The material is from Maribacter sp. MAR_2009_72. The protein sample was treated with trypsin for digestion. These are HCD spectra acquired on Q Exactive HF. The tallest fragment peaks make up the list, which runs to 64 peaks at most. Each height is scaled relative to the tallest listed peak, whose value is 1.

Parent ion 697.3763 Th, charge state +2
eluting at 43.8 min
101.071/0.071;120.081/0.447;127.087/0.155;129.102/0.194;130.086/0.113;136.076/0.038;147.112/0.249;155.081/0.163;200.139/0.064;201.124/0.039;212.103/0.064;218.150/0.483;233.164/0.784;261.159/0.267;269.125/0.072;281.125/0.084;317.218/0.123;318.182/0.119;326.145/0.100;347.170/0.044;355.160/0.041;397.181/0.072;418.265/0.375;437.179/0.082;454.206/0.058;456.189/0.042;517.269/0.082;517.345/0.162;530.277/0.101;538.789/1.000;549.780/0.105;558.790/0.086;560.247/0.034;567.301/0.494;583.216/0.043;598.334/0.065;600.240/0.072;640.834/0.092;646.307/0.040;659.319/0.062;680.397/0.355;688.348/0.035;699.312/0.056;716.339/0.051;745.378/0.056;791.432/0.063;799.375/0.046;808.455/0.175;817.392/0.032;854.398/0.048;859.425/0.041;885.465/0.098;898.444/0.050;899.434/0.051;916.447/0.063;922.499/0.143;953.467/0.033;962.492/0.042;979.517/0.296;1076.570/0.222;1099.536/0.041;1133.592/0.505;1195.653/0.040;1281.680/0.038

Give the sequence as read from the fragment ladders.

Precursor (2+) at m/z 697.3763: neutral mass 1392.738 Da.

For the y series, read from the C-terminus and start from water plus a proton (19.018):
y1 147.112: +128.094 = K
y2 218.150: +71.038 = A
y3 317.218: +99.068 = V
y4 418.265: +101.047 = T
y6 680.397: +262.132 = perhaps V + Y (order unknown)
y7 808.455: +128.058 = Q
y8 922.499: +114.044 = N
y9 979.517: +57.018 = G
y10 1076.570: +97.053 = P
y11 1133.592: +57.022 = G
Delta mass, final y ion to intact peptide (MH+): 260.15 = perhaps F + L/I (order unknown)

b series read N-terminus first; origin at a proton (1.007):
b2 261.159: +260.152 = perhaps F + L/I (order unknown)
b3 318.182: +57.023 = G

These steps get as far as [260.152]GPGNQ[262.132]TVAK, leaving the gaps open.

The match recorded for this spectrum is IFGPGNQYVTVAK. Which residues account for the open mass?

260.152 = IF (calculated 260.152)
262.132 = YV (calculated 262.132)
Its calculated mass is 1392.740 Da, and the precursor gives 1392.738.

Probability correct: 0.99
Assigned peaks: 147.112 y1, 218.150 y2, 317.218 y3, 418.265 y4, 680.397 y6, 808.455 y7, 922.499 y8, 979.517 y9, 1076.570 y10, 538.789 y10++, 1133.592 y11, 567.301 y11++, 640.834 y12++, 261.159 b2, 318.182 b3, 129.102 y1-H2O, 130.086 y1-NH3, 200.139 y2-H2O, 201.124 y2-NH3, 791.432 y7-NH3, 962.492 y9-NH3, 530.277 y10-NH3++, 558.790 y11-NH3++, 233.164 a2, 127.087 int. GP-CO, 155.081 int. GP, 212.103 int. GPG, 269.125 int. PGN, 326.145 int. GPGN, 397.181 int. PGNQ, 560.247 int. PGNQY, 101.071 imm. Q, 120.081 imm. F, 136.076 imm. Y